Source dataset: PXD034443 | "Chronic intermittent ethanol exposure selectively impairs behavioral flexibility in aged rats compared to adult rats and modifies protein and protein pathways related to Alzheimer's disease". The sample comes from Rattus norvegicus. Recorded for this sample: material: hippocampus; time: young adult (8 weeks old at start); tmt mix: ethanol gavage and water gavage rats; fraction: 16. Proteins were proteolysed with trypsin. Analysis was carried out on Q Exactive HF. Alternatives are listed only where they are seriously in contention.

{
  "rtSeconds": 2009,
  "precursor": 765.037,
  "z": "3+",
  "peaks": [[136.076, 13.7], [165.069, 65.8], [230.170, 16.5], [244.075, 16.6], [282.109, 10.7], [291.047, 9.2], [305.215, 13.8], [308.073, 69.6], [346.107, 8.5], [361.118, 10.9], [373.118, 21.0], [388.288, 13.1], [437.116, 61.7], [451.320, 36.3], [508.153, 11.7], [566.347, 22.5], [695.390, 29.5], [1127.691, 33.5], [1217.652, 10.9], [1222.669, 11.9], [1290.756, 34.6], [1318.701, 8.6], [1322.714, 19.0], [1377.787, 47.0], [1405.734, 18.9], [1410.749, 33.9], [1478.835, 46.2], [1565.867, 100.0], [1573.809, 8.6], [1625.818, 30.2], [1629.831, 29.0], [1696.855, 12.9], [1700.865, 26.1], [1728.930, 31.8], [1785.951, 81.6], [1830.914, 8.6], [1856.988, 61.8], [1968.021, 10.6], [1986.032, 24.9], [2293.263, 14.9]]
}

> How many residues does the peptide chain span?
14 residues.

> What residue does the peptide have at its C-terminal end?
Lysine, i.e. K.

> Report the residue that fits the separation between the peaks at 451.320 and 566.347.
The gap equals 115.027 and corresponds to aspartate (D), which has a residue mass of 115.027.

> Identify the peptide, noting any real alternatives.
M[Oxidation]C[Carbamidomethyl]EAGYSTSYK[TMTpro]EDK[TMTpro], very high, 99%

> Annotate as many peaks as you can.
{"immonium Y": 136.076, "b2-CH4SO": 244.075, "whole tag": 305.215, "b2": 308.073, "int. C[Carbamidomethyl]EA": 361.118, "b3-CH4SO": 373.118, "b3": 437.116, "y1": 451.320, "b4": 508.153, "y2": 566.347, "y3": 695.390, "y4": 1127.691, "y5": 1290.756, "y6": 1377.787, "y7": 1478.835, "y8": 1565.867, "y9": 1728.930, "y10": 1785.951, "y11": 1856.988, "y12-H2O": 1968.021, "y12": 1986.032}

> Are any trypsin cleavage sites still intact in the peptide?
1 missed: after K11.

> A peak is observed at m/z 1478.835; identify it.
m/z 1478.835 = y7; the last 7 residues (TSYKEDK), charge 1+.

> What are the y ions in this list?
y1, y2, y3, y4, y5, y6, y7, y8, y9, y10, y11 and y12.